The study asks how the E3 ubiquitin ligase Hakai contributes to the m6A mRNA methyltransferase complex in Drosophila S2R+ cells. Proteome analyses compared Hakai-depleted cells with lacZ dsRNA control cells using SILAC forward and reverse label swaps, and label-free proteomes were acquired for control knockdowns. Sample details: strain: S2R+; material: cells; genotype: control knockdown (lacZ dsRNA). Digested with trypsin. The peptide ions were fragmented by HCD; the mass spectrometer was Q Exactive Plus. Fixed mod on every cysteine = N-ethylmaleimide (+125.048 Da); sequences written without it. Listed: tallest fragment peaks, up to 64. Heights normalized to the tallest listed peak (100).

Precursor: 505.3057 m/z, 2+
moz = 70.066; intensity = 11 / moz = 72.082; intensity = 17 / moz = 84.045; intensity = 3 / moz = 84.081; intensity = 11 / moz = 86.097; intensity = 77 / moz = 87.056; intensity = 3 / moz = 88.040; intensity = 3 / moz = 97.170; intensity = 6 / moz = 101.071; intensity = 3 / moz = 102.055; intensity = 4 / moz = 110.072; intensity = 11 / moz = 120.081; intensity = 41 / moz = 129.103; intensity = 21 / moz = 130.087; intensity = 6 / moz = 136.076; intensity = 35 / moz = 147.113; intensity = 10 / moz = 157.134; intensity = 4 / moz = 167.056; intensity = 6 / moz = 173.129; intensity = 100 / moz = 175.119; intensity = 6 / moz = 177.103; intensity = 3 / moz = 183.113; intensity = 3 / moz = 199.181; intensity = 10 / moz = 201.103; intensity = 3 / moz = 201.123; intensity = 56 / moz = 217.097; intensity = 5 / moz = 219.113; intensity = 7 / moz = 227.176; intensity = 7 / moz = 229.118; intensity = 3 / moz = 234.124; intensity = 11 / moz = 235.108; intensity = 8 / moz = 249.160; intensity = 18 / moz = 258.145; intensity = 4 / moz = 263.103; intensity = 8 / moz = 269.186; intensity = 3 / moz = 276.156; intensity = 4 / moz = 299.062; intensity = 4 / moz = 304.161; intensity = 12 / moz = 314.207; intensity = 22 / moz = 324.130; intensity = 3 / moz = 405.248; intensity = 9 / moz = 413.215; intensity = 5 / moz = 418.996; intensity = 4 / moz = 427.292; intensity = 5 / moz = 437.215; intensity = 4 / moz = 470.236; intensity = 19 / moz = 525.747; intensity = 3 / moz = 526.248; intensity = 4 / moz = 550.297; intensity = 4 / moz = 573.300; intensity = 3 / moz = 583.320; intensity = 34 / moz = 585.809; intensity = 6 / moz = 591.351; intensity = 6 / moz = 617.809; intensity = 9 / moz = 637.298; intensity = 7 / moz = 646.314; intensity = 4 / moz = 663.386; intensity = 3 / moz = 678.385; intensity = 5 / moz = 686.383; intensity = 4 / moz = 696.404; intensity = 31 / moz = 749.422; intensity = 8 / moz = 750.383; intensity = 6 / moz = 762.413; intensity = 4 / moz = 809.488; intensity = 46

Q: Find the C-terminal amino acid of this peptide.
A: K, lysine.

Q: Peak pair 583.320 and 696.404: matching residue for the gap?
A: Observed 113.084, residue mass 113.084, matched to leucine or isoleucine (L/I).

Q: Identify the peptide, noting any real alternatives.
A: SILLLGHEK
Match confidence: confident

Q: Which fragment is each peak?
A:
m/z 84.045: E-H2O immonium
m/z 84.081: K-NH3 immonium
m/z 86.097: L/I immonium
m/z 102.055: E immonium
m/z 110.072: H immonium
m/z 129.103: y1-H2O
m/z 130.087: y1-NH3
m/z 147.113: y1
m/z 173.129: a2
m/z 183.113: b2-H2O
m/z 199.181: internal IL-CO
m/z 201.123: b2
m/z 227.176: internal IL
m/z 258.145: y2-H2O
m/z 276.156: y2
m/z 314.207: b3
m/z 324.130: internal GHE
m/z 405.248: y7 2+
m/z 413.215: y3
m/z 427.292: b4
m/z 437.215: internal LGHE
m/z 470.236: y4
m/z 583.320: y5
m/z 696.404: y6
m/z 809.488: y7